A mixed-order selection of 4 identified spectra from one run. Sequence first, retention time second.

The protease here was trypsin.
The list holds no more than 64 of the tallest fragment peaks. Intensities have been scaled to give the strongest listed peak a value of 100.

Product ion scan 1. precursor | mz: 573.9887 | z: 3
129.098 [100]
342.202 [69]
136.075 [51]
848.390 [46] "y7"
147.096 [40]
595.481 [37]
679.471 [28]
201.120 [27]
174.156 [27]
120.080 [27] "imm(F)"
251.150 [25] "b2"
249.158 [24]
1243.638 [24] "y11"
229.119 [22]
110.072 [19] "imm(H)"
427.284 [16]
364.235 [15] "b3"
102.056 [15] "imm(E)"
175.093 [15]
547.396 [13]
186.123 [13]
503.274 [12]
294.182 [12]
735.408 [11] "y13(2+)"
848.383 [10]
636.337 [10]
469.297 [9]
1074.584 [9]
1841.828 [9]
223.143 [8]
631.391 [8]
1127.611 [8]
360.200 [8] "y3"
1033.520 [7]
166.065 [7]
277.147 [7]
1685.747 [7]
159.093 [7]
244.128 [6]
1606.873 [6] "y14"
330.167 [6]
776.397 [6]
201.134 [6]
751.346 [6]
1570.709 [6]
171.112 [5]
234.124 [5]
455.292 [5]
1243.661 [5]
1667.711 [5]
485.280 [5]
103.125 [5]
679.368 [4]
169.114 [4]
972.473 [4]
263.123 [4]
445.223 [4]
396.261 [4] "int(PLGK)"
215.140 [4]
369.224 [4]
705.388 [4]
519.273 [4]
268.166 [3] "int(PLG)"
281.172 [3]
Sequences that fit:
1) LHILPLGKPEFN(deam)GQR - 90%
tR = 31.5 min

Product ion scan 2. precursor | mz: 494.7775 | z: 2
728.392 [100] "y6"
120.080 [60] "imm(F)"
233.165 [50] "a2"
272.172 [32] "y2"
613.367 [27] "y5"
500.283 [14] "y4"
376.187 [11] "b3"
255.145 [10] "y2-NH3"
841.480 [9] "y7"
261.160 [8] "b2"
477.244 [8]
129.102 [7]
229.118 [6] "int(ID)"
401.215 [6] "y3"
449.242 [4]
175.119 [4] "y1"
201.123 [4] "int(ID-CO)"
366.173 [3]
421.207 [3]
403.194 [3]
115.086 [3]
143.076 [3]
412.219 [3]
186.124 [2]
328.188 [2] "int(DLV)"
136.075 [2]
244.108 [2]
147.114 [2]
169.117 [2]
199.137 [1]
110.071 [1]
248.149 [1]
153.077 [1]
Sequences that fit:
1) FIDLVEPR - 99%
tR = 60.0 min

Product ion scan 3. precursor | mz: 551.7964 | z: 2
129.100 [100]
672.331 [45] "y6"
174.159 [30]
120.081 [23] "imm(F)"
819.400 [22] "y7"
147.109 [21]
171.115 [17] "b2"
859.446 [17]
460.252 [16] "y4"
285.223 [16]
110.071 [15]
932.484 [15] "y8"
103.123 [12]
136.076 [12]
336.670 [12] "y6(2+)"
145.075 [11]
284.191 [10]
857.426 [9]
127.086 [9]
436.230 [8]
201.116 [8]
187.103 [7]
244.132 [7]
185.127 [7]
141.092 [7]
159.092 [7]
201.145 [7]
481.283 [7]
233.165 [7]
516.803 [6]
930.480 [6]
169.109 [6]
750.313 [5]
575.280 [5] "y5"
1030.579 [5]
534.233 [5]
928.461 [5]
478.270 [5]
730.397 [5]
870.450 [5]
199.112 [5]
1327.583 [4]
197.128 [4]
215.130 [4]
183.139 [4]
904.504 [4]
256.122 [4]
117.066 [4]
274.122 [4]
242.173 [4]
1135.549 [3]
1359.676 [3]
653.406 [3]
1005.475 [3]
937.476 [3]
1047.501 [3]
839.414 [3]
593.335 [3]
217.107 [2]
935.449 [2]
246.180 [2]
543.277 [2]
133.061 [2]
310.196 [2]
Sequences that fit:
1) AVIFPDTSPR - 99%
tR = 24.5 min

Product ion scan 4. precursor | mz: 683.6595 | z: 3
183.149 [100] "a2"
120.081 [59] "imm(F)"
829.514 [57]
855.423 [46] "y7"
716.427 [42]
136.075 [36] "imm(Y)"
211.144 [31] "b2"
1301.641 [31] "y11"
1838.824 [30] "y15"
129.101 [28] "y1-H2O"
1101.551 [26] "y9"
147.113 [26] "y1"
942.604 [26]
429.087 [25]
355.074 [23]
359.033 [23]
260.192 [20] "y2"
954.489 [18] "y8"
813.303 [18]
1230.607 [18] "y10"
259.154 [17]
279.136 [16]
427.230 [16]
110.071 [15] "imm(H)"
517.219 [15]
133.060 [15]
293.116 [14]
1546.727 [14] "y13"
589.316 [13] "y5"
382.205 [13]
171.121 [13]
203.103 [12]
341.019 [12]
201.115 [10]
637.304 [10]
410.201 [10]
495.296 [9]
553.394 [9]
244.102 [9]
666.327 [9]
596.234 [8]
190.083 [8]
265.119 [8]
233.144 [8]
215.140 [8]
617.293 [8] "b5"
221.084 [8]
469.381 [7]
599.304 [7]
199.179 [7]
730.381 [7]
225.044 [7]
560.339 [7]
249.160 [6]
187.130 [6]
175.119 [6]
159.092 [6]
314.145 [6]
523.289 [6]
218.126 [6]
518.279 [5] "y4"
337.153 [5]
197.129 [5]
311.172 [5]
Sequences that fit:
1) PIYENMAEFVHEAEELK - 99%
tR = 75.5 min